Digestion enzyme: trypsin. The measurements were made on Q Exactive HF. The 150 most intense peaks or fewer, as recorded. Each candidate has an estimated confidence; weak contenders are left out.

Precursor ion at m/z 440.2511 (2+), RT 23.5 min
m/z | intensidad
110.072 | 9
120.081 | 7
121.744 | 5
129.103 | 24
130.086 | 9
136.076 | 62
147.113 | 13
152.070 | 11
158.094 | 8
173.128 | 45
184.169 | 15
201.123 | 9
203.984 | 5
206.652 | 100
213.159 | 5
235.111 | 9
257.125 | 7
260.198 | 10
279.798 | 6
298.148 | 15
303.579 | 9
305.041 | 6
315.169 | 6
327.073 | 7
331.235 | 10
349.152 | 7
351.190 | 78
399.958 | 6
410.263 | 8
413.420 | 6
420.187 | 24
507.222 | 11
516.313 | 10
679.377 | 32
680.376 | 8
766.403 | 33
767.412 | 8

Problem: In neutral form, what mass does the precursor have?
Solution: It comes to 878.488 Da, via (m/z − 1.00728) × 2.

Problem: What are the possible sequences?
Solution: LSYANAIK [secure, 99%]

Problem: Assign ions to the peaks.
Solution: 147.113 y1 | 260.198 y2 | 331.235 y3 | 516.313 y5 | 679.377 y6 | 766.403 y7 | 201.123 b2 | 129.103 y1-18 | 130.086 y1-17 | 173.128 a2 | 257.125 ANA internal | 349.152 YAN internal | 420.187 YANA internal | 136.076 immonium Y | 680.376 y6 iso1 | 767.412 y7 iso1

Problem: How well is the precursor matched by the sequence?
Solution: Calc. m/z 440.2504, error +1.7 ppm.

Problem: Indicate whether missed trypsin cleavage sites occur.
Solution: Count: 0.

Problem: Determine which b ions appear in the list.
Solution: b2.

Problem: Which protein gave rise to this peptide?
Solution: DNA double-strand break repair nuclease NurA (nurA, Q8U1N8), residues 80 to 87; the same sequence is also encoded elsewhere (other genes: 1).